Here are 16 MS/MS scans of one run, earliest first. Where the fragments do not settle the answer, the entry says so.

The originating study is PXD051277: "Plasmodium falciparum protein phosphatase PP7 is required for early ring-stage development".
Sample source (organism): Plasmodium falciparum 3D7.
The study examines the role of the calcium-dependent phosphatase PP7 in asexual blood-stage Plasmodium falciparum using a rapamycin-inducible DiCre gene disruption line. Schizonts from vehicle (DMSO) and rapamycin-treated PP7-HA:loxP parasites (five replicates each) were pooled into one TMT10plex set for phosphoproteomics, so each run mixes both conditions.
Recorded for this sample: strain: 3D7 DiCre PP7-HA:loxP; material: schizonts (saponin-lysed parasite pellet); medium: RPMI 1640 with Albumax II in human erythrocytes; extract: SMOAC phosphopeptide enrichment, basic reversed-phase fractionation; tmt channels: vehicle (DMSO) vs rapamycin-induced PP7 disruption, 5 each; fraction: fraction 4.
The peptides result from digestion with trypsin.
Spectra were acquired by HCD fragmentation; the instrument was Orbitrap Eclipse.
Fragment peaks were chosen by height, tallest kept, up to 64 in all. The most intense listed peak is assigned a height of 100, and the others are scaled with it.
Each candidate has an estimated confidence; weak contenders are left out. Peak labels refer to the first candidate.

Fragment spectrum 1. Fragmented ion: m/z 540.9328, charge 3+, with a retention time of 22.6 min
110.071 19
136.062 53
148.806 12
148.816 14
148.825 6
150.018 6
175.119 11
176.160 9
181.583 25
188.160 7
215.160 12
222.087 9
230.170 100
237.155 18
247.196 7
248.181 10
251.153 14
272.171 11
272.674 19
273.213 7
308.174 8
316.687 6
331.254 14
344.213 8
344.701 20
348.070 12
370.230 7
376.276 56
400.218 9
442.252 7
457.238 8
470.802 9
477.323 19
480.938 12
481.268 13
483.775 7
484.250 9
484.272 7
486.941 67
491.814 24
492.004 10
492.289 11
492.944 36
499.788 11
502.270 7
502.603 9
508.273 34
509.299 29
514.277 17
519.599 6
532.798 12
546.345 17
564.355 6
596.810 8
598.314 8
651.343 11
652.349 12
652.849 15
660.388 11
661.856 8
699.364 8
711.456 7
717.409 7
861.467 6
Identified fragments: 230.170 (whole tag), 251.153 (b2^2+), 308.174 (b3^2+), 376.276 (y1), 477.323 (y2), 484.272 (b2-NH3), 508.273 (prec-H3PO4^3+), 519.599 (prec-CH4SO^3+), 546.345 (y3-H3PO4), 598.314 (b3-NH3), 660.388 (y4-H3PO4), 699.364 (b4-NH3)
Top candidate: (tmt)-RDNTM(ox)NS(ph)TK(tmt) [0.60]; or (tmt)-RDNT(ph)M(ox)NSTK(tmt) [0.20]; or something unlisted [0.20]
The peaks do not settle the modification site.
Measured neutral mass: 1619.777 Da

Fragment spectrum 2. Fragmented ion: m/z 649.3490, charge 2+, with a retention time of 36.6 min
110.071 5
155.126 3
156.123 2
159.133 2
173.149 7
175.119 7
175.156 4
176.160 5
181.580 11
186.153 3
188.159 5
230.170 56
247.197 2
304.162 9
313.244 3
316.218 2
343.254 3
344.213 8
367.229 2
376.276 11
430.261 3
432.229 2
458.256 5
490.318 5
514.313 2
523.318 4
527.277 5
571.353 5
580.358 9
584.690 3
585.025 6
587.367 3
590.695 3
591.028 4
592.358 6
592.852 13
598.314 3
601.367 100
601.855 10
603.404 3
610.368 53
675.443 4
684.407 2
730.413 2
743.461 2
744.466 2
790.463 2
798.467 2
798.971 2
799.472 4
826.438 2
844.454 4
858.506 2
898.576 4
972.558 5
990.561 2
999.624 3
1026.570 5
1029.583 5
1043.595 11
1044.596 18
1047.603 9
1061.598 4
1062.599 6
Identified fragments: none
Top candidate: unidentified
Measured neutral mass: 1296.683 Da

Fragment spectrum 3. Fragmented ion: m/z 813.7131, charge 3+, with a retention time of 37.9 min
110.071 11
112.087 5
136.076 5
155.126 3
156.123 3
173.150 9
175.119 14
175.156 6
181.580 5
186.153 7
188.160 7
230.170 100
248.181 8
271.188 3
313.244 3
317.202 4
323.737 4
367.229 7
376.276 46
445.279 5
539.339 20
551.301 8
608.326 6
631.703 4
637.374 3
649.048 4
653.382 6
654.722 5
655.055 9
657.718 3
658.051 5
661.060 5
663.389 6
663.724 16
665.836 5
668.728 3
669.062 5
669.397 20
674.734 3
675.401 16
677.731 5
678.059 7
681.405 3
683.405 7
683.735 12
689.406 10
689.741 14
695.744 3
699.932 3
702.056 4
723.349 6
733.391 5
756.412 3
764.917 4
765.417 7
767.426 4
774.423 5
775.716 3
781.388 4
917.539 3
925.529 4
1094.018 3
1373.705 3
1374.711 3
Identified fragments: none
Top candidate: no reliable match
Measured neutral mass: 2438.117 Da

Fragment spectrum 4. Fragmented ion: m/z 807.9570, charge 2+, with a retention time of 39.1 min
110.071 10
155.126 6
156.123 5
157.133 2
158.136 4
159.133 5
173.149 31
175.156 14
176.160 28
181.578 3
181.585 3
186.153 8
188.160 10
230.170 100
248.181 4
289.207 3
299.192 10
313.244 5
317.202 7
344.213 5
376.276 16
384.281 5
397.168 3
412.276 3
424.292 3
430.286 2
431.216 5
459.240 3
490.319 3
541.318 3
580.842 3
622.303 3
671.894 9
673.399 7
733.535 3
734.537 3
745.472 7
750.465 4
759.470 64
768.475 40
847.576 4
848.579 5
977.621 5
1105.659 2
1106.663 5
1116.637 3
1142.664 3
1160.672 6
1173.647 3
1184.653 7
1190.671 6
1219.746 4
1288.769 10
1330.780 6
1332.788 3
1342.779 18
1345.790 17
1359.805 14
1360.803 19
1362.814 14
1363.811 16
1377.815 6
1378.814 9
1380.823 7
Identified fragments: 230.170 (whole tag), 376.276 (y1), 397.168 (b1), 412.276 (b2-H3PO4), 541.318 (b3-H3PO4), 733.535 (y2), 847.576 (y3), 1105.659 (y5)
Top candidate: (tmt)-S(ph)LEENK(tmt)K(tmt) [0.45]; or (tmt)-S(ph)IEENK(tmt)K(tmt) [0.45]
These differ only by I and L, which have the same mass.
Measured neutral mass: 1613.899 Da

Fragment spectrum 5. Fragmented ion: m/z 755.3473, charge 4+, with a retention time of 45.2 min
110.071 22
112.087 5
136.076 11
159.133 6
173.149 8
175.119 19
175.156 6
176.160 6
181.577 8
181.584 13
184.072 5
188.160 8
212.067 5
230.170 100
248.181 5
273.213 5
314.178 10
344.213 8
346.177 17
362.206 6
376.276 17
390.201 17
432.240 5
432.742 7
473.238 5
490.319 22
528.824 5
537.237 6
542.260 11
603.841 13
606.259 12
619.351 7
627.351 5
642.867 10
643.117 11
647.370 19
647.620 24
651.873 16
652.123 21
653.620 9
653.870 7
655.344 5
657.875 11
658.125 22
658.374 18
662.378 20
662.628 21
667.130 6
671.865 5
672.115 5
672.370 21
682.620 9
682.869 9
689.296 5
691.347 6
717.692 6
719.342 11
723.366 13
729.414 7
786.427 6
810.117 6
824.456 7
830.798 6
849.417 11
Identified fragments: none
Top candidate: not identified
Measured neutral mass: 3017.360 Da

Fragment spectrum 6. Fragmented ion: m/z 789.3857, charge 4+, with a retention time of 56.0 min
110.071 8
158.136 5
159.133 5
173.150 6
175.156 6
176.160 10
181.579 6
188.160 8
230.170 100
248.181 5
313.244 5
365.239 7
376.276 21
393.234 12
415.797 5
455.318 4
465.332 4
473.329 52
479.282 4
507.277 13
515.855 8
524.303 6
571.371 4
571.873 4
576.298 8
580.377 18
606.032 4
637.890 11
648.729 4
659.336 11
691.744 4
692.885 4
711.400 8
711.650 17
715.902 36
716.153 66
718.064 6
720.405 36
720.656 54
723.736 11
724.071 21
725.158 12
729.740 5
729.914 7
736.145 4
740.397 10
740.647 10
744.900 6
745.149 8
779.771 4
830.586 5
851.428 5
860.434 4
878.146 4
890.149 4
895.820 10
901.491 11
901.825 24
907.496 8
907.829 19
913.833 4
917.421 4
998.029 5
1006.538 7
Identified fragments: none
Top candidate: not identified
Measured neutral mass: 3153.514 Da

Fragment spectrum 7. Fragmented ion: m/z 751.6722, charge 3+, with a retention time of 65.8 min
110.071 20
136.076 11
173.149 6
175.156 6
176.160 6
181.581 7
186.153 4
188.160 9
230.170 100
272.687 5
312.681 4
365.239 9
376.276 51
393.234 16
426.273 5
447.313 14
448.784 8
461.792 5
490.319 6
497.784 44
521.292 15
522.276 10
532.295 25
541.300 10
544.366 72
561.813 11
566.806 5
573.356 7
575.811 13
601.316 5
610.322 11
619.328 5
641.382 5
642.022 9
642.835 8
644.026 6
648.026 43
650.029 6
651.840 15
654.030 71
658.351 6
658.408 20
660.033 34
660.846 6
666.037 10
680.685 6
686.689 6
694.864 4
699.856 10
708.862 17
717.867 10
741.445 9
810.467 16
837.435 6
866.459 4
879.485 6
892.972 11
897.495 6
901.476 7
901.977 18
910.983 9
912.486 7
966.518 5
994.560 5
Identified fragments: none
Top candidate: not identified
Measured neutral mass: 2251.995 Da

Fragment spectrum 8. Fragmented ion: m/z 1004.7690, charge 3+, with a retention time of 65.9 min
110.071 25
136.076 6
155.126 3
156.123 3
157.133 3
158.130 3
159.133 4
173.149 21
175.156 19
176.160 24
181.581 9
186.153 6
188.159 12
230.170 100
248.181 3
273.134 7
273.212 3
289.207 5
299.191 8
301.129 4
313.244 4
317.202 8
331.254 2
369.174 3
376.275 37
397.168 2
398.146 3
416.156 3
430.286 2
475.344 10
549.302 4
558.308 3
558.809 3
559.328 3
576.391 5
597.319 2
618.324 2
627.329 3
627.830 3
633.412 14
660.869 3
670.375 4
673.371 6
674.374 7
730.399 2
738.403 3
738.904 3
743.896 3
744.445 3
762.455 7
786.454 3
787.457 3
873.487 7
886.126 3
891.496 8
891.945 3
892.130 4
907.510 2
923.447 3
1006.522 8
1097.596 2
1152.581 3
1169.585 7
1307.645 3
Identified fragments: none
Top candidate: no confident match
Measured neutral mass: 3011.285 Da

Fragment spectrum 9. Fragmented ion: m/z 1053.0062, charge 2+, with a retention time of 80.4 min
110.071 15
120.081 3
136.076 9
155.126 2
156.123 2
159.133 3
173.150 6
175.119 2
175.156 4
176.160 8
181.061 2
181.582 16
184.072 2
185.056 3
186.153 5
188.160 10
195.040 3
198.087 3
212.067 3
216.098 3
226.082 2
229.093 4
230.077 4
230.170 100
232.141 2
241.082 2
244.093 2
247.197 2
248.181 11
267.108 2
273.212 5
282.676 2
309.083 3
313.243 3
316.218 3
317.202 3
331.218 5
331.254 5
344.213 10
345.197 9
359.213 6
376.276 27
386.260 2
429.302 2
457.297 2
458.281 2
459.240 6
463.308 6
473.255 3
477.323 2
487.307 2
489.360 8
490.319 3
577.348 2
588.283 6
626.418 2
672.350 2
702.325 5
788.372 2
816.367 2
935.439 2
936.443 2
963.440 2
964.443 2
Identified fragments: 120.081 (Imm-F), 230.170 (whole tag), 331.218 (a1), 359.213 (b1), 376.276 (y1), 463.308 (y2), 473.255 (b2), 577.348 (y3), 588.283 (b3), 702.325 (b4), 788.372 (a5), 816.367 (b5), 935.439 (a6), 963.440 (b6), 964.443 (b6 13C)
Top candidate: (tmt)-ENDNNFIGDS(ph)INSK(tmt) [0.80]; or something unlisted [0.20]
Measured neutral mass: 2103.998 Da

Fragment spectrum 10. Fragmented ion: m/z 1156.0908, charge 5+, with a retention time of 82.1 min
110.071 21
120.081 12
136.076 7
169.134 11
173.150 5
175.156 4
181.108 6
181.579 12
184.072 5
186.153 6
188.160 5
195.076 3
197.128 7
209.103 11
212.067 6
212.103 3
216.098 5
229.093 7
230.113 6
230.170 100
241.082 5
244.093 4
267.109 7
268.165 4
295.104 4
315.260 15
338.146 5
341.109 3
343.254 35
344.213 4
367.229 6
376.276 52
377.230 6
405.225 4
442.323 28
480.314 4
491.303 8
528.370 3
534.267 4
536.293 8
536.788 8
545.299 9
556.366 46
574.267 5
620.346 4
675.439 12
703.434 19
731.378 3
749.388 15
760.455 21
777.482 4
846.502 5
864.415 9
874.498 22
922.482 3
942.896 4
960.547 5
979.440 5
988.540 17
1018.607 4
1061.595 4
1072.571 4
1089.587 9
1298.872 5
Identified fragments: none
Top candidate: not identified
Measured neutral mass: 5775.418 Da

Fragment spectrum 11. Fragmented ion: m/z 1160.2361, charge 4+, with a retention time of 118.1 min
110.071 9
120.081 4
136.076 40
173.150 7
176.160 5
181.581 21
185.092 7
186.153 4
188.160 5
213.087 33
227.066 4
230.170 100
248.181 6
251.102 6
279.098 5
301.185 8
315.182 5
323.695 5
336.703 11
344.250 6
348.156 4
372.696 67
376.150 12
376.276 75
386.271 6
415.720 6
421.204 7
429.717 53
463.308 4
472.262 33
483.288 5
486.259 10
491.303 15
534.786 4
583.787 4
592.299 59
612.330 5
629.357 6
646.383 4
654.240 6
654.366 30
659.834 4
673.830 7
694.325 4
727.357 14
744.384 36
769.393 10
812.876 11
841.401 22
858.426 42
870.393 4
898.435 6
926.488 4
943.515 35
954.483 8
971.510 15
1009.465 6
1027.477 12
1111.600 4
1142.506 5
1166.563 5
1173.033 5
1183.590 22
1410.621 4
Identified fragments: none
Top candidate: no confident match
Measured neutral mass: 4636.915 Da

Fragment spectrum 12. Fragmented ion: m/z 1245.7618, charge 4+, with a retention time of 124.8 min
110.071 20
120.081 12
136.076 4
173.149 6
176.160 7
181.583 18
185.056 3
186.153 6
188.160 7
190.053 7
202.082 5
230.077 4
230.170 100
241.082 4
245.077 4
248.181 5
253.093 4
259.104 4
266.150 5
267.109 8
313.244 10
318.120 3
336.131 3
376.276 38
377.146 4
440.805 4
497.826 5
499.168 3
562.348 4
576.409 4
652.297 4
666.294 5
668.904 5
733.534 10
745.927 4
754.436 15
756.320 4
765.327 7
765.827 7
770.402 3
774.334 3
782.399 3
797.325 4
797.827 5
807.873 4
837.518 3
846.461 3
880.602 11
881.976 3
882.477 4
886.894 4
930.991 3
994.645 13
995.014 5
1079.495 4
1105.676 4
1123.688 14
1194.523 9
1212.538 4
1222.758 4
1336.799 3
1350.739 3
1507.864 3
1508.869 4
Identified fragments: 110.071 (Imm-H), 120.081 (Imm-F), 136.076 (Imm-Y), 230.170 (whole tag), 376.276 (y1)
Top candidate: (tmt)-EIMLHGGM(ox)M(ox)GGVNYSDMEHDEDNLDVDDEDEQMFS(ph)YNK(tmt) [0.10]; or (tmt)-EIM(ox)LHGGMMGGVNY(ph)SDMEHDEDNLDVDDEDEQM(ox)FSYNK(tmt) [0.05]; or (tmt)-EIM(ox)LHGGM(ox)MGGVNY(ph)SDMEHDEDNLDVDDEDEQMFSYNK(tmt) [0.05]; or (tmt)-EIM(ox)LHGGMM(ox)GGVNY(ph)SDMEHDEDNLDVDDEDEQMFSYNK(tmt) [0.05]; or something unlisted [0.75]
The peaks do not settle the modification site.
Measured neutral mass: 4979.018 Da

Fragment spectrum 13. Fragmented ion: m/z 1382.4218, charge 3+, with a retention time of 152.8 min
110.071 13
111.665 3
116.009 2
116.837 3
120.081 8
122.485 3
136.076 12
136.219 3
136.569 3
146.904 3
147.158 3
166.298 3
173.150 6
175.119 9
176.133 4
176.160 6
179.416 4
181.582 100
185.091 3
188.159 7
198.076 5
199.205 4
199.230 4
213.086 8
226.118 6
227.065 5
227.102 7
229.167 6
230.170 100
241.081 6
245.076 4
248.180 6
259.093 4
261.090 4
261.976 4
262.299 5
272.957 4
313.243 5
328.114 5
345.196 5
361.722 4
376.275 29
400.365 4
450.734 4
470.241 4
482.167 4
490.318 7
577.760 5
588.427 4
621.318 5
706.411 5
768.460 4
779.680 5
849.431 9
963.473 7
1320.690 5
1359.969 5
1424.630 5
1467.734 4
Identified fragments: none
Top candidate: unidentified
Measured neutral mass: 4144.244 Da

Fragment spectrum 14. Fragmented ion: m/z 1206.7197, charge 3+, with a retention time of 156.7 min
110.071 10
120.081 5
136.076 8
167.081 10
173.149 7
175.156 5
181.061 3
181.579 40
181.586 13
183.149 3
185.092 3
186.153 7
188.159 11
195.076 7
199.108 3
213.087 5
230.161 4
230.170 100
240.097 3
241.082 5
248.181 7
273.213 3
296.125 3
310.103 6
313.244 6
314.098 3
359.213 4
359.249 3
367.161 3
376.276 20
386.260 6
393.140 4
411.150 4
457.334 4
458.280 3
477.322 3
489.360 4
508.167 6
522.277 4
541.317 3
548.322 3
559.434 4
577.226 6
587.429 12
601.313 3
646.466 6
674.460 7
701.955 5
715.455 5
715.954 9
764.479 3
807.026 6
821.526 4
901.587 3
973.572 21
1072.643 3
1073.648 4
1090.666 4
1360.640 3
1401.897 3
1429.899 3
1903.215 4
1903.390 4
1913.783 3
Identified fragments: none
Top candidate: unknown
Measured neutral mass: 3617.137 Da

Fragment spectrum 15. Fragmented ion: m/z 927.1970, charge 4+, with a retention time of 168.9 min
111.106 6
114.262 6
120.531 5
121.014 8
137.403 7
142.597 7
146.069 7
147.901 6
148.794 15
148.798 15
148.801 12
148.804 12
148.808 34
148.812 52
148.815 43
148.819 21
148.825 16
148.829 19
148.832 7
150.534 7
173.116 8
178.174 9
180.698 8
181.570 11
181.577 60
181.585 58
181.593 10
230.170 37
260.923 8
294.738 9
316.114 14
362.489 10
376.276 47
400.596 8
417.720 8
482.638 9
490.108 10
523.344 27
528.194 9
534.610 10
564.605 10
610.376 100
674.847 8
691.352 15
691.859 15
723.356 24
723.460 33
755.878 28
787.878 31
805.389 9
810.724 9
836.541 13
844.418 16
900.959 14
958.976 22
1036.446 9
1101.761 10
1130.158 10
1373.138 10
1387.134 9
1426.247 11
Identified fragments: none
Top candidate: unassigned
Measured neutral mass: 3704.759 Da

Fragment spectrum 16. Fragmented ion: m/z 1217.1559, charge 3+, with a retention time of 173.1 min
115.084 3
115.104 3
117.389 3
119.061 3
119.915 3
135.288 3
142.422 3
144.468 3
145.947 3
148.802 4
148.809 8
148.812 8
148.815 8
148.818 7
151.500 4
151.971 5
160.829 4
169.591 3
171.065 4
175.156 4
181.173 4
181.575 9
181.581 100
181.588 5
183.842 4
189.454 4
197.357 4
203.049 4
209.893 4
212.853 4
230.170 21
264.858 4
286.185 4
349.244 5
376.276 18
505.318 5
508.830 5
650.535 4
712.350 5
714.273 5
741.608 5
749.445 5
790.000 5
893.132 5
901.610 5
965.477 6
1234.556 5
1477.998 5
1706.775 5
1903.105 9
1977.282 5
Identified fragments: none
Top candidate: no peptide assigned
Measured neutral mass: 3648.446 Da